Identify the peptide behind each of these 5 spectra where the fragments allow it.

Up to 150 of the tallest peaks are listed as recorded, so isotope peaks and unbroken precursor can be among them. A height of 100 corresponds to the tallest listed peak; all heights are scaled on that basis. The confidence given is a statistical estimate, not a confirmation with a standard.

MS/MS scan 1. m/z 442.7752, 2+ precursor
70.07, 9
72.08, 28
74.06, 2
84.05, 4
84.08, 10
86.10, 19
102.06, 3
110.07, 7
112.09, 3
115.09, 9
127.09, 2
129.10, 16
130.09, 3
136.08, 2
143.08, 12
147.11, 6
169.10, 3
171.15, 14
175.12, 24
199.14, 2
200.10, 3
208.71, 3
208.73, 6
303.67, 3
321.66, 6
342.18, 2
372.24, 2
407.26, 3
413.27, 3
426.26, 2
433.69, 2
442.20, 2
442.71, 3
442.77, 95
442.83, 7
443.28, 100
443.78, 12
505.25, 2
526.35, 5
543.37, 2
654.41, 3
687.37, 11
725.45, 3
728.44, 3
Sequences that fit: unknown

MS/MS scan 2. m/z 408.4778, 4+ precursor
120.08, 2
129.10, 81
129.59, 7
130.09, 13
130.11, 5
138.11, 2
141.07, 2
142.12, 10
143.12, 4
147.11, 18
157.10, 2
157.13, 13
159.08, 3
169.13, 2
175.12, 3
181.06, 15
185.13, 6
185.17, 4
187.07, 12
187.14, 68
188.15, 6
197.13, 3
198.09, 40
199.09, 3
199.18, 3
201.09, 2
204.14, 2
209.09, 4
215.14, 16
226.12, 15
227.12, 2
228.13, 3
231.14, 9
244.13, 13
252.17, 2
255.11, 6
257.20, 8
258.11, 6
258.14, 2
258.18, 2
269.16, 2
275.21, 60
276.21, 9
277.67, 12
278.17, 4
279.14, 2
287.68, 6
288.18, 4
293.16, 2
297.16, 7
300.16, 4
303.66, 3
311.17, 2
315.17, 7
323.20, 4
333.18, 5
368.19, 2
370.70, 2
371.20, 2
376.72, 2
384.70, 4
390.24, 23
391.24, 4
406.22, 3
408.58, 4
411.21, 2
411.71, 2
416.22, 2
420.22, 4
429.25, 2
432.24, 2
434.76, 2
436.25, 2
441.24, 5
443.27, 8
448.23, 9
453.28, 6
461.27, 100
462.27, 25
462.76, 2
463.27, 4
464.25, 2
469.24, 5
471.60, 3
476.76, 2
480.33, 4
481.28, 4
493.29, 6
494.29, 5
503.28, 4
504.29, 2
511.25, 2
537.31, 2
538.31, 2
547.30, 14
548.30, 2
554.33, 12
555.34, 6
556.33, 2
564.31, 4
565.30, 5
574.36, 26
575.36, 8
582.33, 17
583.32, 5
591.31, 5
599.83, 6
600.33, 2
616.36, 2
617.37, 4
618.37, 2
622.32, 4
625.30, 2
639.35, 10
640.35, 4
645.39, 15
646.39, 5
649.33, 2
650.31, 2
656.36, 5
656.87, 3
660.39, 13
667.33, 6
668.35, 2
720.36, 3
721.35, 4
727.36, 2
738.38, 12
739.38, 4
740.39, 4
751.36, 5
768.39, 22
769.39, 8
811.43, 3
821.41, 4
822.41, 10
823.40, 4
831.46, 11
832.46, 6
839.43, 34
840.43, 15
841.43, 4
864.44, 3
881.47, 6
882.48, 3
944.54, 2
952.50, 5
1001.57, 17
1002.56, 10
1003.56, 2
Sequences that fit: unassigned

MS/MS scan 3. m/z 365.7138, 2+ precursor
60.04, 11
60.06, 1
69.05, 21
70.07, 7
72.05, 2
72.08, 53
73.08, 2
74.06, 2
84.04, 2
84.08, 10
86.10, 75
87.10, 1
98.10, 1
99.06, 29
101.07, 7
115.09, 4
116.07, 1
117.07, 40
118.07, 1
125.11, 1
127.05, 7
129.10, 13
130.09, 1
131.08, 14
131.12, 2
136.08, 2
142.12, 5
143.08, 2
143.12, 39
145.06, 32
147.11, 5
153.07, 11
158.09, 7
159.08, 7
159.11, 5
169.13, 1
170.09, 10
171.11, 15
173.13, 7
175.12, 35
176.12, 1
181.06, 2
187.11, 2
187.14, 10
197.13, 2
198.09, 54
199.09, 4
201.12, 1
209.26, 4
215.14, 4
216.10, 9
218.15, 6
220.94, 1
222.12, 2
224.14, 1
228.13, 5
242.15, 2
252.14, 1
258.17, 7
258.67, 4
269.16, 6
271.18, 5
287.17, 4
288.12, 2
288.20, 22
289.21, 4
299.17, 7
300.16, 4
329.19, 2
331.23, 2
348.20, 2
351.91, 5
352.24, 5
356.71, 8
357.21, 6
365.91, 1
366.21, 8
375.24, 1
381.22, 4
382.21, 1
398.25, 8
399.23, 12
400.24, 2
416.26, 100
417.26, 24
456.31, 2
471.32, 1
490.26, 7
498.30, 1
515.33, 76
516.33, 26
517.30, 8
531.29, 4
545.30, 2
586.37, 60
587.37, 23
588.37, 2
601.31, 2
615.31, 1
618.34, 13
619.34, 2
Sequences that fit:
1. GSAVQIR: 0.80
Fragment matches: y1 = 175.12, y2 = 288.20, y3 = 416.26, y4 = 515.33, y4^2 = 258.17, y5 = 586.37, b2 = 145.06, b3 = 216.10, y1-NH3 = 158.09, y2-NH3 = 271.18, y3-H2O = 398.25, y3-NH3 = 399.23, y4-NH3 = 498.30, b2-H2O = 127.05, b3-H2O = 198.09, a2 = 117.07, parent-H2O^2 = 356.71, int SA-CO = 131.08, int AV-CO = 143.12, int SA = 159.08, int AV = 171.11, int VQ = 228.13, int QI = 242.15, int AVQ = 299.17, immonium S = 60.04, immonium V = 72.08, immonium Q-NH3 = 84.04, immonium L/I = 86.10, immonium Q = 101.07, immonium V M+1 = 73.08, immonium L/I M+1 = 87.10, a2 M+1 = 118.07, y1 M+1 = 176.12, b3-H2O M+1 = 199.09, y4^2 M+1 = 258.67, y2 M+1 = 289.21, parent-H2O^2 M+1 = 357.21, y3-NH3 M+1 = 400.24, y3 M+1 = 417.26, y4 M+1 = 516.33, y5 M+1 = 587.37, y5 M+2 = 588.37

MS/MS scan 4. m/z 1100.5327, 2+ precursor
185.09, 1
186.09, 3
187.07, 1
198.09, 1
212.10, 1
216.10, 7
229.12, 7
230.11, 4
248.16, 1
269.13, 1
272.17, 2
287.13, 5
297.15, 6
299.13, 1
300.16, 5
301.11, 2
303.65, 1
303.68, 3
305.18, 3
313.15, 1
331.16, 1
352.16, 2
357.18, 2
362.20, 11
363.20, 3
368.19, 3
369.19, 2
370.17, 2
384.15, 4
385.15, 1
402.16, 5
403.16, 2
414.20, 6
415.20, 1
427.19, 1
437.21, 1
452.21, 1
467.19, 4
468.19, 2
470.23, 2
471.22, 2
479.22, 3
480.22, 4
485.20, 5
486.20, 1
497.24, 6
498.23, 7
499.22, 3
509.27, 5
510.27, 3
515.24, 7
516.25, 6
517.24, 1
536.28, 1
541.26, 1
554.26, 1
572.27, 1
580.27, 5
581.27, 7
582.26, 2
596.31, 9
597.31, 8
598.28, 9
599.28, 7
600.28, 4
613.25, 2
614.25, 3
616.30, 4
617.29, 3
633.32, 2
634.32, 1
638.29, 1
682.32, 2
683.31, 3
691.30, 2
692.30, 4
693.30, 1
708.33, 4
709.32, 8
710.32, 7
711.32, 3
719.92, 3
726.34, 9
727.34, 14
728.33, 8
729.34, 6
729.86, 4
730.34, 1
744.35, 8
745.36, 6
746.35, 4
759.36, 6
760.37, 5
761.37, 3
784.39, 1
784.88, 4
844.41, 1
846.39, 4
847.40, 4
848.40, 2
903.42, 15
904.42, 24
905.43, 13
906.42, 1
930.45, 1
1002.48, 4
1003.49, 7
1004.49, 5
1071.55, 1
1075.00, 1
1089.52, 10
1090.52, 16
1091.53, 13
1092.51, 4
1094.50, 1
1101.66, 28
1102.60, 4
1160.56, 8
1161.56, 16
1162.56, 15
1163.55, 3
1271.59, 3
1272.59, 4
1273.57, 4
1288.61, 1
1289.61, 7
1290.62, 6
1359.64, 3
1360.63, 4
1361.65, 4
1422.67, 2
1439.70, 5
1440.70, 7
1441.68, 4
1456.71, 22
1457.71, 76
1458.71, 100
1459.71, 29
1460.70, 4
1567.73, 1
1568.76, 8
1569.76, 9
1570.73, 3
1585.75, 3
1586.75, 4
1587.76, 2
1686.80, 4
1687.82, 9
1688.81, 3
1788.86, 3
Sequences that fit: no peptide assigned

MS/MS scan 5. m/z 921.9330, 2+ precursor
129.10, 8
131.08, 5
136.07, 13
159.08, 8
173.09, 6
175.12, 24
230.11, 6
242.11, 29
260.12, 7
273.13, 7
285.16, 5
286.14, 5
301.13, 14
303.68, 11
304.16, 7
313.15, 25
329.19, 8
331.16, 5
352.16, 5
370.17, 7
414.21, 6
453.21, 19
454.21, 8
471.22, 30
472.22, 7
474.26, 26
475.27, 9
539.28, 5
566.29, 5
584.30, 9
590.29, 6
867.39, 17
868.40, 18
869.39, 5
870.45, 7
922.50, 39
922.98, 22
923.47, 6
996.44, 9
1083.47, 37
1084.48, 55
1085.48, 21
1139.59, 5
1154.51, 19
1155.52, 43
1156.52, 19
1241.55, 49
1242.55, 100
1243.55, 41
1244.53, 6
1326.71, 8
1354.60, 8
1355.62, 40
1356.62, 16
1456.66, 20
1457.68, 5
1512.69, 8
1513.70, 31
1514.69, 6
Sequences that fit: no confident match

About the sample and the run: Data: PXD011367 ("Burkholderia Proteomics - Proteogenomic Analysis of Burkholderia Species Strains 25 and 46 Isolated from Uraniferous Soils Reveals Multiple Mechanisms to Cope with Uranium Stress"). The origin of the sample is Burkholderia sp. H5.7(2011). Cell pellets lysed in SDS buffer with freeze-thaw and bead beating; SDS-PAGE lanes cut into four sections, in-gel trypsin digestion; nanoLC C18 60 min gradient, Q Exactive HF data-dependent MS/MS; three technical replicates. Sample details: strain: SRS-46; genome: SAMN08567954; material: cells; treatment: uranyl nitrate; dose: 1000 µM uranium; time: 1 day; medium: 4 M medium with 0.04% yeast extract. The proteins underwent trypsin digestion.